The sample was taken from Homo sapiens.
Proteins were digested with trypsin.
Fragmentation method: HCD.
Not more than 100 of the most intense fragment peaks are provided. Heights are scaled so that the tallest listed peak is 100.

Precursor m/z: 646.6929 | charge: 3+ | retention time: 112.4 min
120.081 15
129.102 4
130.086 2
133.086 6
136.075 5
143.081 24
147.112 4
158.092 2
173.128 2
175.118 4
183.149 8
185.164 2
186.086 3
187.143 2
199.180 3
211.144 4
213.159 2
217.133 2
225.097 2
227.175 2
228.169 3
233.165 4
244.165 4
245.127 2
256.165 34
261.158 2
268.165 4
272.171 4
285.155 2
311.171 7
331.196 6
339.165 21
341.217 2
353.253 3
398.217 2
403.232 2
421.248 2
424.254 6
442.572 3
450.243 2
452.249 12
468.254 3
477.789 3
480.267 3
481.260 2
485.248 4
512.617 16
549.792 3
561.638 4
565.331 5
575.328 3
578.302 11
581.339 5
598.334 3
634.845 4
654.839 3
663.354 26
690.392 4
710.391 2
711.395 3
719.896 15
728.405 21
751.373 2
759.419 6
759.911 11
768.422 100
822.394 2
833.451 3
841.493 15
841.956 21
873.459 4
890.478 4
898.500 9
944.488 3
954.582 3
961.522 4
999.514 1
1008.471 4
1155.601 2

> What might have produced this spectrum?
(+43.01)-VLFPLGLGHAAEYVRPR, 99%

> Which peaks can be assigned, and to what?
F immonium at 120.081, Y immonium at 136.075, b1 at 143.081, y1-NH3 at 158.092, y1 at 175.118, internal-PL-CO at 183.149, internal-PL at 211.144, internal-FP-CO at 217.133, a2 at 228.169, internal-LF-CO at 233.165, internal-FP at 245.127, b2 at 256.165, internal-LF at 261.158, internal-PLG at 268.165, y2 at 272.171, internal-LGLG at 341.217, b3 at 403.232, y8++ at 481.260, y14+++ at 512.617, y9++ at 549.792, y15+++ at 561.638, internal-PLGLGH at 575.328, y10++ at 578.302, y11++ at 634.845, y12-NH3++ at 654.839, y12++ at 663.354, y13++ at 719.896, y14-H2O++ at 759.419, y14-NH3++ at 759.911, y14++ at 768.422, y15-NH3++ at 833.451, y15++ at 841.956, y7-NH3 at 873.459, y7 at 890.478, y16++ at 898.500, y8-NH3 at 944.488, y8 at 961.522, y10 at 1155.601